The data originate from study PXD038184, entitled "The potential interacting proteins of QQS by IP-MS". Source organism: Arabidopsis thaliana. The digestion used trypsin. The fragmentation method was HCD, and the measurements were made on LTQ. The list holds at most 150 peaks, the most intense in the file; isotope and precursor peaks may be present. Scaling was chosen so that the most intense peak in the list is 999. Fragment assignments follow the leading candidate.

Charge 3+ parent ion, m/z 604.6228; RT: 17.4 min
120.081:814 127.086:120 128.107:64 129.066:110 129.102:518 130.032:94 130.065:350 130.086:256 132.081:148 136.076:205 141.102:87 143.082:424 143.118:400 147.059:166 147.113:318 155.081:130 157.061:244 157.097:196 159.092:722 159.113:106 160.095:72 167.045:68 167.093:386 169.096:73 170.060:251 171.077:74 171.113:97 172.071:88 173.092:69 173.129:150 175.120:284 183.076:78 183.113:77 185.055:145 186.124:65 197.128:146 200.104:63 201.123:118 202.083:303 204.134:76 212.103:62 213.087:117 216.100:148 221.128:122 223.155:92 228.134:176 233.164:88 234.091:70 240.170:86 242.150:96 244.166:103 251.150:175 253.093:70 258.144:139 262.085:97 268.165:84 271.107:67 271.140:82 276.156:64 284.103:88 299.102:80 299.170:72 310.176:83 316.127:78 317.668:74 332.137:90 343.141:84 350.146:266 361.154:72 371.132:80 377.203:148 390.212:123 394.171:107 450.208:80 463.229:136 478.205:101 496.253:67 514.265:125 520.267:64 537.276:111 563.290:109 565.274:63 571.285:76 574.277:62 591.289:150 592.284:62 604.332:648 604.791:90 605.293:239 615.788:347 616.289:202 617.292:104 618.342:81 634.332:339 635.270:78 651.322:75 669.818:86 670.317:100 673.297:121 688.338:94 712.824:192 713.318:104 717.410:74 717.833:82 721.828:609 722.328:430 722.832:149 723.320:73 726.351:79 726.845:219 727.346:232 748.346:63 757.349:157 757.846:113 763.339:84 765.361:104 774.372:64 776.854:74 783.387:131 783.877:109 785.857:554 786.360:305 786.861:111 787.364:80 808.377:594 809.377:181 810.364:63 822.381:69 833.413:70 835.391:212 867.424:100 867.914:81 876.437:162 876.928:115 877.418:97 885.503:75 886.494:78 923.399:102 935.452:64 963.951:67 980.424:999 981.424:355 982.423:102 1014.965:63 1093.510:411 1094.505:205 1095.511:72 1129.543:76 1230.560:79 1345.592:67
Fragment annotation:
175.120: y1
390.212: y3
537.276: y4
634.332: y5
317.668: y5++
808.377: y6
923.399: y7
980.424: y8
1093.510: y9
1230.560: y10
615.788: y10++
1345.592: y11
673.297: y11++
721.828: y12++
757.349: y13++
785.857: y14++
835.391: y15++
143.082: b2
242.150: b3
299.170: b4
712.824: y12-H2O++
748.346: y13-H2O++
776.854: y14-H2O++
810.364: b16-H2O++
228.134: internal AVG
350.146: internal PDH
463.229: internal PDHL
120.081: immonium F
616.289: y10++ M+1
722.328: y12++ M+1
722.832: y12++ M+2
757.846: y13++ M+1
786.360: y14++ M+1
786.861: y14++ M+2
787.364: y14++ M+3
809.377: y6 M+1
981.424: y8 M+1
982.423: y8 M+2
1094.505: y9 M+1
1095.511: y9 M+2
Proposed peptide: AAVGAPDHLGDC(pam)PFSQR
Confidence: 90%
Share of listed intensity explained: 41%; Bonds covered: 14 of 16; From protein: Glutathione S-transferase DHAR1, mitochondrial (DHAR1, Q9FWR4); Organism: Arabidopsis thaliana; Stretches of unproven order: S15-Q16